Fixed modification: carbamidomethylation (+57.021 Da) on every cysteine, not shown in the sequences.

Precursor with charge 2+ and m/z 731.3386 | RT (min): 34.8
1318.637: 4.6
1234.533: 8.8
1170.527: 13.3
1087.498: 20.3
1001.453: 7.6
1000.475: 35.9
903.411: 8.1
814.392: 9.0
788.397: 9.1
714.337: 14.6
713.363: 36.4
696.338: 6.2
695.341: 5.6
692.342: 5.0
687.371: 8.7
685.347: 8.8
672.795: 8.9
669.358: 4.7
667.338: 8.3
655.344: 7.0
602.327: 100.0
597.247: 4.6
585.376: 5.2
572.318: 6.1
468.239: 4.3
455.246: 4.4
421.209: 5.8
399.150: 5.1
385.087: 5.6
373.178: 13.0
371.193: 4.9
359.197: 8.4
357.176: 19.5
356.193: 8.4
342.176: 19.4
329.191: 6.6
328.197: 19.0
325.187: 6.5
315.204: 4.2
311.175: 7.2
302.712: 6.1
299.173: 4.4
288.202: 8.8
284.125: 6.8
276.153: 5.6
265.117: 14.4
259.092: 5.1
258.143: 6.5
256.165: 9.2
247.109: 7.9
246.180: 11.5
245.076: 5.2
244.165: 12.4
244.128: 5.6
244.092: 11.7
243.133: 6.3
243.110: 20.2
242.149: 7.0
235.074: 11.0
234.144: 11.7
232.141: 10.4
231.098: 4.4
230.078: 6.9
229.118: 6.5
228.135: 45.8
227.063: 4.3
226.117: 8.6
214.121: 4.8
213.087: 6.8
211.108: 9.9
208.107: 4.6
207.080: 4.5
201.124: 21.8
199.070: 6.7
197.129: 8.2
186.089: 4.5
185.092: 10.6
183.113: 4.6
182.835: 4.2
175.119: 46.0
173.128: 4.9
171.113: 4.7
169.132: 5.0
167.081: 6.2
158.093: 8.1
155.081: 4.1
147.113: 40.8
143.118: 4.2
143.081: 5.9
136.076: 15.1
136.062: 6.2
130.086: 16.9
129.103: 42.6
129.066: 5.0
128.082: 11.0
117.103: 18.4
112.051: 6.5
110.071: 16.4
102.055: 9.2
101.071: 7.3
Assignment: VQM[Oxidation]SPDADPSSGVR - 0.99
PTMs: oxidation on M3
Theoretical neutral mass: 1460.6566 Da
Mass error: +4.2 ppm
Intensity explained: 30%
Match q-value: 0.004
Taxon: Caenorhabditis elegans
Residues whose order the peaks leave open: V1-Q2, A7-D8, P9-V13
Peak assignments: 101.07 is Imm-Q; 158.09 is y1-NH3; 175.12 is y1; 211.11 is b2-NH3; 226.12 is int SGV-H2O; 228.14 is b2; 244.13 is int SGV; 284.13 is int PDA; 311.18 is b3-CH4SO; 399.15 is int PDAD; 602.33 is y6; 672.80 is y13-H2O 2+; 788.40 is y8; 903.41 is y9; 1000.48 is y10; 1087.50 is y11; 1234.53 is y12

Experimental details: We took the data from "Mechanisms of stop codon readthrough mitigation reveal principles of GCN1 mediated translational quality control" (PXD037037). Organisms in this study: Caenorhabditis elegans and Homo sapiens. Digestion protease: trypsin. Acquisition: HCD on Q Exactive HF.